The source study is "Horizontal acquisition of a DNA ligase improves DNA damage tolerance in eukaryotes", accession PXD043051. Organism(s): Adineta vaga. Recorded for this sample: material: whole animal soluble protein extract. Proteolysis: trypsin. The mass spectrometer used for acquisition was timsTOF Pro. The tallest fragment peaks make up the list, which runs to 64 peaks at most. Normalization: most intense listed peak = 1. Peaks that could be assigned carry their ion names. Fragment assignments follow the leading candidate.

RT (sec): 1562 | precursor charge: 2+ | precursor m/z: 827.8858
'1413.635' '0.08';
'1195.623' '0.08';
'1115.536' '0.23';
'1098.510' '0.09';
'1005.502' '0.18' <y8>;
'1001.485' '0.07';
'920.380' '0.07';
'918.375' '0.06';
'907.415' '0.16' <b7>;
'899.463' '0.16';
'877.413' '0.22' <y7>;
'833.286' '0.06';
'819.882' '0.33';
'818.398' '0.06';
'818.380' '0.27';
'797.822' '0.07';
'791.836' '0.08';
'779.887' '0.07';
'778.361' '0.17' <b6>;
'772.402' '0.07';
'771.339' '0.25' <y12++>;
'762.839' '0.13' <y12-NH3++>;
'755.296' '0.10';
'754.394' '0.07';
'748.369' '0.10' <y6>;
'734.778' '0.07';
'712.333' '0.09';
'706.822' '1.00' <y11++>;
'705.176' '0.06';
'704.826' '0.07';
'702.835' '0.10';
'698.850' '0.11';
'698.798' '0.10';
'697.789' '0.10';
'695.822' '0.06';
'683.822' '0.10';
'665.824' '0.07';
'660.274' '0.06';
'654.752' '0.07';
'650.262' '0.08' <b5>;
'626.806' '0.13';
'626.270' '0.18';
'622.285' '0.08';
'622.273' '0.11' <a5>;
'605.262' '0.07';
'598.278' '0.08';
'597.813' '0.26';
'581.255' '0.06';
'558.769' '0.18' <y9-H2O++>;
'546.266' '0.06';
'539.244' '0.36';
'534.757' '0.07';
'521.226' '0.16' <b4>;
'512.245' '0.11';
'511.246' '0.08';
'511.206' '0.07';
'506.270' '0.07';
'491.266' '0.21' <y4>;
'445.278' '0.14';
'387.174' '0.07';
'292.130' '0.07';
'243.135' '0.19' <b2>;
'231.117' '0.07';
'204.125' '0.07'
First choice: IEYDEKEQEC[+57.0215]LAK - 0.99
Modified residues: carbamidomethylation on C10
Molecular formula: C70H111N17O27S
Error: +0.9 ppm
Intensity explained: 38%
Bond coverage: 7 of 12
Residues the ladder does not order: Y3-D4, Q8-E9, C10-K13
Likely interfering peptide: VMGNHSEYYQNALK (2+, m/z 827.39): 231.12 [b2], 445.28 [y4], 539.24 [b5], 626.27 [b6], 899.46 [y7], 918.38 [b8], 1115.54 [y9]